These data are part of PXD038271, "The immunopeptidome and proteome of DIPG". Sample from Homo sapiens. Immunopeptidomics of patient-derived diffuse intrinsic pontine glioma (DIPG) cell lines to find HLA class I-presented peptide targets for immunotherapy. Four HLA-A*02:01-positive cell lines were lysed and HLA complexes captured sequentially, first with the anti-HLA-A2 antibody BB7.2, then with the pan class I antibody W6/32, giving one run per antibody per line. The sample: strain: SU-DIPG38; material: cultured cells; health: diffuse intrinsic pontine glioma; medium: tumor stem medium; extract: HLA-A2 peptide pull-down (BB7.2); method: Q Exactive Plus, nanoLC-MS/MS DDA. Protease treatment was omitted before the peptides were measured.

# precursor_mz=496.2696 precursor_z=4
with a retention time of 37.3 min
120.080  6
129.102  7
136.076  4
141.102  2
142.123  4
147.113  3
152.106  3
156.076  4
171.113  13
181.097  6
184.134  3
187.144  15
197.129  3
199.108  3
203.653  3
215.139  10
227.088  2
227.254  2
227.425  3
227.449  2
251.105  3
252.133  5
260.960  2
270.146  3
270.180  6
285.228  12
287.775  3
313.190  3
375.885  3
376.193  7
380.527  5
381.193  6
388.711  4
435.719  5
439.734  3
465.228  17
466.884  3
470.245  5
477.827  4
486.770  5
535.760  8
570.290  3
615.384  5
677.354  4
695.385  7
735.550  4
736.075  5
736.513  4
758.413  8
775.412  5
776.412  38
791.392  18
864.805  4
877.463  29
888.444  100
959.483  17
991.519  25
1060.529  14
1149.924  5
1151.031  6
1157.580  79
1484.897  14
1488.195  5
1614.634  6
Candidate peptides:
  AVVLNGGTIPTAPPSHTGRH (prob. 0.90)
Modified residues: none
Calculated mass: 1981.0494 Da
Precursor error: -0.0 ppm
Matched intensity: 51%
Cleavages seen: 9 of 19
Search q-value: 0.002
Protein match: G-protein coupled receptor family C group 5 member B (GPRC5B, Q9NZH0)
Residues: 382-401
Observed mass: 1981.049 Da
Ions assigned:
120.080  6 ?
129.102  7 ?
136.076  4 ?
141.102  2 ?
142.123  4 ?
147.113  3 ?
152.106  3 ?
156.076  4 y1
171.113  13 b2
181.097  6 internal-PT-18
184.134  3 ?
187.144  15 internal-TI-28
197.129  3 internal-TI-18
199.108  3 internal-PT
203.653  3 ?
215.139  10 internal-TI
227.088  2 ?
227.254  2 ?
227.425  3 ?
227.449  2 ?
251.105  3 ?
252.133  5 internal-PTA-18
260.960  2 ?
270.146  3 internal-PTA
270.180  6 b3
285.228  12 ?
287.775  3 ?
313.190  3 ?
375.885  3 ?
376.193  7 ?
380.527  5 ?
381.193  6 ?
388.711  4 ?
435.719  5 y8-18(2+)
439.734  3 ?
465.228  17 ?
466.884  3 ?
470.245  5 y4
477.827  4 ?
486.770  5 ?
535.760  8 ?
570.290  3 y11-18(2+)
615.384  5 ?
677.354  4 y13-18(2+)
695.385  7 ?
735.550  4 ?
736.075  5 ?
736.513  4 ?
758.413  8 ?
775.412  5 ?
776.412  38 ?
791.392  18 y7
864.805  4 ?
877.463  29 ?
888.444  100 y8
959.483  17 y9
991.519  25 ?
1060.529  14 y10
1149.924  5 ?
1151.031  6 ?
1157.580  79 y11
1484.897  14 ?
1488.195  5 ?
1614.634  6 ?